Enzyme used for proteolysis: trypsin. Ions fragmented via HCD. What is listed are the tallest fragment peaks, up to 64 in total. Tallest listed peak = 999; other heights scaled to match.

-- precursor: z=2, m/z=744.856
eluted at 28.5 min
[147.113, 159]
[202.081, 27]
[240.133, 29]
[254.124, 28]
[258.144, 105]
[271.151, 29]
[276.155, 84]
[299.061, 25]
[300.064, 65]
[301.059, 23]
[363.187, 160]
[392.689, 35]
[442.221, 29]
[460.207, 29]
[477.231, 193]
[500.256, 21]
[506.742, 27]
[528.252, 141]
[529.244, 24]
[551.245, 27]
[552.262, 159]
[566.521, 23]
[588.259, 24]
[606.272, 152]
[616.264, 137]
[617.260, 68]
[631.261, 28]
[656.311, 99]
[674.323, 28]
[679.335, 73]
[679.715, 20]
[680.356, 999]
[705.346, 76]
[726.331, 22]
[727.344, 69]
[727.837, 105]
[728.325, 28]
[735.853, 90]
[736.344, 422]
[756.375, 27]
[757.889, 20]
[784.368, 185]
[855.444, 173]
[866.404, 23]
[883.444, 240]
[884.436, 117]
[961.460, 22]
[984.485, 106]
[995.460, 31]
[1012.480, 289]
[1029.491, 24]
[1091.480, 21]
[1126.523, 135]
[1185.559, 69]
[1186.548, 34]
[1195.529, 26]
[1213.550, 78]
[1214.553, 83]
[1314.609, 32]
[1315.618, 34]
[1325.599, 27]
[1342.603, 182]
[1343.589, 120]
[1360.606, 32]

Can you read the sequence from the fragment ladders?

For the precursor at m/z 744.856 in charge state 2+, the neutral mass is 1487.697 Da.

y series, reading in from the C-terminus, initial value water plus a proton (19.018):
y1 147.113: +128.095 = K
y2 276.155: +129.042 = E
y3 363.187: +87.032 = S
y4 477.231: +114.044 = N
y5 606.272: +129.041 = E
y6 705.346: +99.074 = V
y8 961.460: +256.114 = a mass that would fit Q + Q
What is left from the last y ion to MH+: 527.24 = residues not identified by this step

From a start of one proton (1.007), the b ions read from the N-terminal end:
b2 271.151: +270.144 = a gap that may be N + R (this step gives no order)
b4 528.252: +257.101 = a gap that may be A + W, or C(+57.02) + P, or E + Q (this step gives no order)
b5 656.311: +128.059 = Q
b6 784.368: +128.057 = Q
b7 883.444: +99.076 = V
b8 1012.480: +129.036 = E
b9 1126.523: +114.043 = N
b10 1213.550: +87.027 = S
b11 1342.603: +129.053 = E
What remains between the final b ion and the whole peptide (MH+, less water)? 128.09 = K

Partial sequence: [270.144 Da][257.101 Da]QQVENSEK.

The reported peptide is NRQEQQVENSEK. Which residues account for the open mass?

NR weighs 270.144, for the gap of 270.144.
QE weighs 257.101, for the gap of 257.101.
Its calculated mass is 1487.696 Da, and the precursor gives 1487.697.

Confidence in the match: 99%
Annotated peaks:
147.11 → y1
276.16 → y2
363.19 → y3
477.23 → y4
606.27 → y5
705.35 → y6
961.46 → y8
271.15 → b2
528.25 → b4
656.31 → b5
784.37 → b6
392.69 → b6++
883.44 → b7
442.22 → b7++
1012.48 → b8
506.74 → b8++
1126.52 → b9
1213.55 → b10
1342.60 → b11
258.14 → y2-H2O
460.21 → y4-NH3
588.26 → y5-H2O
254.12 → b2-NH3
866.40 → b7-NH3
995.46 → b8-NH3
500.26 → a4
756.38 → a6
855.44 → a7
984.49 → a8
1185.56 → a10
1314.61 → a11
735.85 → parent-H2O++
736.34 → parent-NH3++
202.08 → internal NS
1214.55 → b10 isotope
1315.62 → a11 isotope